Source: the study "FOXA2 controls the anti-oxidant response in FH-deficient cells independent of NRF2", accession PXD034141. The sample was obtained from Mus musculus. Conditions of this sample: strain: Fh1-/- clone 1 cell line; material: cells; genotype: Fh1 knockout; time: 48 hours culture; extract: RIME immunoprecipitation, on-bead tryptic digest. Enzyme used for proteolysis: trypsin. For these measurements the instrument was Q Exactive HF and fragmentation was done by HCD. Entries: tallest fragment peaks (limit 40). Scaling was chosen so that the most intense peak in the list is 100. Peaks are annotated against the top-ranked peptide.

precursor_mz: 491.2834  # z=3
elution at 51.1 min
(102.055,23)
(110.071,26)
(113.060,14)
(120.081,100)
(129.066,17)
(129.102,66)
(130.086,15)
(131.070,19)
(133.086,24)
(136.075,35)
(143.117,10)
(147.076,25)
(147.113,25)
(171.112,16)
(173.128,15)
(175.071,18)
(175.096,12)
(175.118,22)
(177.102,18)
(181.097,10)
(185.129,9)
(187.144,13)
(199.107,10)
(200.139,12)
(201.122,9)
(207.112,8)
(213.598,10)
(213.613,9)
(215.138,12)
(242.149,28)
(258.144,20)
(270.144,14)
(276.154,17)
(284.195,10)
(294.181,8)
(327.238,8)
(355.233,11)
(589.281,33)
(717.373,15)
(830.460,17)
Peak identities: 102.055 imm(E), 129.102 y1-H2O, 130.086 y1-NH3, 147.076 a2, 147.113 y1, 175.071 b2, 242.149 int(IAG), 258.144 y2-H2O, 270.144 b3-H2O, 276.154 y2, 284.195 int(GLL), 355.233 int(IAGL), 589.281 y5, 717.373 y6, 830.460 y7
Best candidate: SSIAGLLLKPTN[Deamidated]EK
Probability: 90%
Could also be: -
Mods: deamidation on N12; Molecular formula: C65H114N16O22; Cleavages seen: 6 of 13; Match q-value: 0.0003; Protein: Plectin (Plec, Q9QXS1); Protein positions: 2840-2853